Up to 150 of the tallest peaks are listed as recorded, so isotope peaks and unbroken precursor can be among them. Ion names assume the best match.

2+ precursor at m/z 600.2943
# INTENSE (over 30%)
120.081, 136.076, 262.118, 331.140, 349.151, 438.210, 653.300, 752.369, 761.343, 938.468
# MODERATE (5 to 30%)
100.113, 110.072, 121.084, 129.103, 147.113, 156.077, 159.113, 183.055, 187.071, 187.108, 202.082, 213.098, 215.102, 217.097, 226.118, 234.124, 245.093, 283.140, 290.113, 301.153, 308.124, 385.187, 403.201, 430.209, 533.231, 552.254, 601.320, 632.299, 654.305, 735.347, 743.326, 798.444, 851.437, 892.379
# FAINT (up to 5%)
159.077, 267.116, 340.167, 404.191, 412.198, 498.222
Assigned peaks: 156.077 is y1; 213.098 is y2; 438.210 is y4; 552.254 is y5; 653.300 is y6; 752.369 is y7; 851.437 is y8; 938.468 is y9; 262.118 is b2; 349.151 is b3; 735.347 is y7-NH3; 245.093 is b2-NH3; 331.140 is b3-H2O; 430.209 is b4-H2O; 234.124 is a2; 159.113 is internal-SV-CO; 187.108 is internal-SV; 202.082 is internal-NS; 226.118 is internal-PQ; 283.140 is internal-PQG; 301.153 is internal-NSV; 110.072 is immonium H; 120.081 is immonium F; 121.084 is immonium F isotope; 654.305 is y6 isotope
Leading candidate: FNSVVTNPQGH 99%
PTMs: none | Chemical formula: C52H78N16O17 | Calculated mass: 1198.5731 Da | Share of listed intensity explained: 68% | Cleavages seen: 8 of 10

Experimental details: The sample derives from Mus musculus. Recorded for this sample: material: brain. For digestion, trypsin was used. Acquisition was done on Q Exactive.